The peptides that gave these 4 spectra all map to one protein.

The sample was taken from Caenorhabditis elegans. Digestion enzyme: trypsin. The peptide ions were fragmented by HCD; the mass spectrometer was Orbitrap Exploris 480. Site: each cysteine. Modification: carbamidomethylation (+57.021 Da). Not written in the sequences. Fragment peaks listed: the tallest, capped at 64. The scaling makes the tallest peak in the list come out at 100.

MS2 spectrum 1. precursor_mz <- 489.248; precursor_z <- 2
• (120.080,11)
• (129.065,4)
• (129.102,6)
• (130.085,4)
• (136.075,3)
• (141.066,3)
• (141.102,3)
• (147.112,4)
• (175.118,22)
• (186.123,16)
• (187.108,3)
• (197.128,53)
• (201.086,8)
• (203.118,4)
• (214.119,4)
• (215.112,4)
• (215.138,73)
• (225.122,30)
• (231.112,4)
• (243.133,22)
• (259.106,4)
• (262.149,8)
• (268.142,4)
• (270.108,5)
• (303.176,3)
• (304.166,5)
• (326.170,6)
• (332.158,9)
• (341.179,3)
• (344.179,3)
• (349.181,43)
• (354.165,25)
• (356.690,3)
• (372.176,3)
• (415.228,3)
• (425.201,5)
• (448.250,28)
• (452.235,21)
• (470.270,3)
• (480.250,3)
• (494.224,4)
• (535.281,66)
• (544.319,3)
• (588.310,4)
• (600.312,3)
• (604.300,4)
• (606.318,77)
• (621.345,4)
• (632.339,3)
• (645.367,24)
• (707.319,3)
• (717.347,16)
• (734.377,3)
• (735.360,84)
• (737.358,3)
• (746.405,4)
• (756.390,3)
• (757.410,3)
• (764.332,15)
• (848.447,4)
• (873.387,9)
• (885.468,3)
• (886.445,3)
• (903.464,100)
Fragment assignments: y1 = 175.118, internal SV = 187.108, internal EA = 201.086, a2 = 215.138, b2-H2O = 225.122, b2 = 243.133, y2 = 262.149, y5²⁺ = 268.142, y3-NH3 = 332.158, a3 = 344.179, y3 = 349.181, b3-H2O = 354.165, b3 = 372.176, b4-H2O = 425.201, y4 = 448.250, y5 = 535.281, y6-H2O = 588.310, y6 = 606.318, y7-H2O = 717.347, y7 = 735.360, y8 = 848.447
Sequence: ELEASVSSR (0.99)

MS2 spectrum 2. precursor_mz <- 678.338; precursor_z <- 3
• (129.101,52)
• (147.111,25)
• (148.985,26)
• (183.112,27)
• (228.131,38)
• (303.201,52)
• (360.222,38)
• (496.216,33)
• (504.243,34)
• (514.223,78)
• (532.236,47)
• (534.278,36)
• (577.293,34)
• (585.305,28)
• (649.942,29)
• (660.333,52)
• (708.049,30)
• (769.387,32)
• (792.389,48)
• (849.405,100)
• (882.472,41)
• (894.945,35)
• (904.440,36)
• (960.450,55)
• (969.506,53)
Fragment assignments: y1-H2O = 129.101, y1 = 147.111, b2 = 228.131, y5 = 577.293, b5 = 585.305, b7 = 769.387, y7 = 792.389, y8 = 849.405, b8 = 882.472, y18²⁺ = 960.450, b9 = 969.506
Sequence: LNNSRPSISSQGSQSQSQK (0.99)

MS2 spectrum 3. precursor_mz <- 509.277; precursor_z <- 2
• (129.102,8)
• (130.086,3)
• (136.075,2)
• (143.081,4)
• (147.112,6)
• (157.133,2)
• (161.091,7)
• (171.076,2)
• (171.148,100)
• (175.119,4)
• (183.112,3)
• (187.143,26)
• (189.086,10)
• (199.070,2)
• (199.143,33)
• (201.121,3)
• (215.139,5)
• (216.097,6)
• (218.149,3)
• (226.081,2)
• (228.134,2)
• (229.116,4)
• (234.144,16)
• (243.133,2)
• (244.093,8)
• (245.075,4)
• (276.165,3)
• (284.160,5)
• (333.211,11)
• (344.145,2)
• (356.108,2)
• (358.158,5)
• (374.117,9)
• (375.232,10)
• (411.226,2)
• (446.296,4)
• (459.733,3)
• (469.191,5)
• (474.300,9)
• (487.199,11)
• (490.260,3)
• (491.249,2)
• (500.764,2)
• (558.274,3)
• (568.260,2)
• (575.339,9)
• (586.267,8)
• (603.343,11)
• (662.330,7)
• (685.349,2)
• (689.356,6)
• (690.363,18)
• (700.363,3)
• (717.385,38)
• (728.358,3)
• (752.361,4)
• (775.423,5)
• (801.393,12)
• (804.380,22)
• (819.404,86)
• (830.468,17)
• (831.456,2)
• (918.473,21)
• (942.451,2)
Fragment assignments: y1-H2O = 129.102, y1-NH3 = 130.086, y1 = 147.112, a2 = 171.148, b2 = 199.143, internal VE-CO = 201.121, y4-NH3²⁺ = 215.139, internal VE = 229.116, y2 = 234.144, internal EL = 243.133, internal ED = 245.075, y3 = 333.211, internal VED = 344.145, internal EDE-H2O = 356.108, internal DEL = 358.158, internal EDE = 374.117, y4 = 446.296, internal EDEL = 487.199, precursor-NH3²⁺ = 500.764, y5 = 575.339, y6 = 690.363, y7-H2O = 801.393, y7 = 819.404, y8 = 918.473
Sequence: VVEDELVSK (0.99)

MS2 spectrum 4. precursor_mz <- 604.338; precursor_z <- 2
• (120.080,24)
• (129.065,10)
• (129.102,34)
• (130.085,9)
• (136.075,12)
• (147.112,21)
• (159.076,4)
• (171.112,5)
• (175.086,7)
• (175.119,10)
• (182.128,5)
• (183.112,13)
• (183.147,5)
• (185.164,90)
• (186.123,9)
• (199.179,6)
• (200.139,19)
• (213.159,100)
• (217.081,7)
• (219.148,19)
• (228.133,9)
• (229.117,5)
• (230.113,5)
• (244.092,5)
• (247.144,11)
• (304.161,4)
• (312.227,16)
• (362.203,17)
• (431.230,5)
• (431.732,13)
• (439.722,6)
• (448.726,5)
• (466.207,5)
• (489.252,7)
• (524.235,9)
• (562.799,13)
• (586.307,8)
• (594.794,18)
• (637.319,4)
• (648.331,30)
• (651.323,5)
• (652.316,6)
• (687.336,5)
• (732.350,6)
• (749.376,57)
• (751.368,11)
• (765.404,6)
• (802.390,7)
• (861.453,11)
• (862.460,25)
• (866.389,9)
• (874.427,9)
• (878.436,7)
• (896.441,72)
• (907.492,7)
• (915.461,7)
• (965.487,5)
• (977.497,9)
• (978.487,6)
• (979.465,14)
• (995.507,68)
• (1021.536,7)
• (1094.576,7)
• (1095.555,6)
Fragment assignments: immonium F = 120.080, y1-H2O = 129.102, y1-NH3 = 130.085, y1 = 147.112, internal TG = 159.076, a2 = 185.164, b2 = 213.159, internal VF-CO = 219.148, internal TQ = 230.113, internal VF = 247.144, b3 = 312.227, y3 = 362.203, y8-H2O²⁺ = 439.722, y8²⁺ = 448.726, y9-H2O²⁺ = 489.252, y6 = 648.331, y7-NH3 = 732.350, y7 = 749.376, y8-H2O = 878.436, y8 = 896.441, y9-H2O = 977.497, y9-NH3 = 978.487, y9 = 995.507, y10 = 1094.576
Sequence: LVVFTGTQSQK (0.99)

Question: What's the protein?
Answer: EEA1 (eea-1, G5ED80).

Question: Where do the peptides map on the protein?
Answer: LNNSRPSISSQGSQSQSQK (20-38), ELEASVSSR (666-674), VVEDELVSK (905-913), LVVFTGTQSQK (952-962).

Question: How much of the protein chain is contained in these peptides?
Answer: The sequence coverage is 48 of 1205 residues, equal to 4%.